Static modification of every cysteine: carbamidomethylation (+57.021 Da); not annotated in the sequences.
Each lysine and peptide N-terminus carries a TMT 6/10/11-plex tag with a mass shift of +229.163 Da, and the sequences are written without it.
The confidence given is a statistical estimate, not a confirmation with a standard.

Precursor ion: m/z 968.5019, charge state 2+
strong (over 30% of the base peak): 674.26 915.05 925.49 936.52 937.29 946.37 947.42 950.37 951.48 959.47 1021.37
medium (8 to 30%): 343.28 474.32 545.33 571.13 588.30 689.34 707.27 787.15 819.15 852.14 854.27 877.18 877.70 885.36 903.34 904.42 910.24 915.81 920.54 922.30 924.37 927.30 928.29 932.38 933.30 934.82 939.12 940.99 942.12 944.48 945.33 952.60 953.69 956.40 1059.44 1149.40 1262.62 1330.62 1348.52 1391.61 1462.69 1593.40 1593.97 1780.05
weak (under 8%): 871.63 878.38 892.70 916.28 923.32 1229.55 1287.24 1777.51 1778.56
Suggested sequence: IMAELQGSSTTPQTSR (0.99)
Calculated mass: 1934.9934 Da | Precursor mass error: -2.2 ppm | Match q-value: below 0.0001
Fragment annotation: 588.30 y_5, 689.34 y_6, 877.18 y_8, 1021.37 y_10, 1149.40 y_11, 1262.62 y_12, 1391.61 y_13, 1462.69 y_14, 343.28 b_1, 474.32 b_2, 545.33 b_3, 674.26 b_4, 1059.44 b_8, 1348.52 b_11, 947.42 y_9-17, 1229.55 b_10-18, 1330.62 b_11-18, 944.48 a_7, 959.47 precursor-18^2+

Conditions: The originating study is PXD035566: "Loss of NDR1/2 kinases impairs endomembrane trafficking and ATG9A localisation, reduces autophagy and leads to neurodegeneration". Organism of origin: Mus musculus. The study asks how loss of the kinases NDR1 and NDR2 in neurons affects brain proteostasis, endocytosis and autophagy. Hippocampi from five neuron-specific Ndr1/2 double knockout mice and five control littermates at postnatal day 20 were TMT 10-plex labelled and analysed for total proteome and phosphoproteome. Only two runs are deposited: one high-pH fraction of the total proteome acquired with two fragmentation methods. Recorded for this sample: strain: C57BL/6J background; material: hippocampus; time: postnatal day 20; extract: total proteome (phospho-enrichment flow-through), high-pH reversed-phase fraction; tmt mix: 5 control and 5 Ndr1/2 double knockout hippocampi; fraction: high-pH fraction 4. The proteins were cleaved with trypsin. Run on Orbitrap Eclipse, fragmented with CID. Fragments were measured at unit resolution, so match them within 0.5 m/z.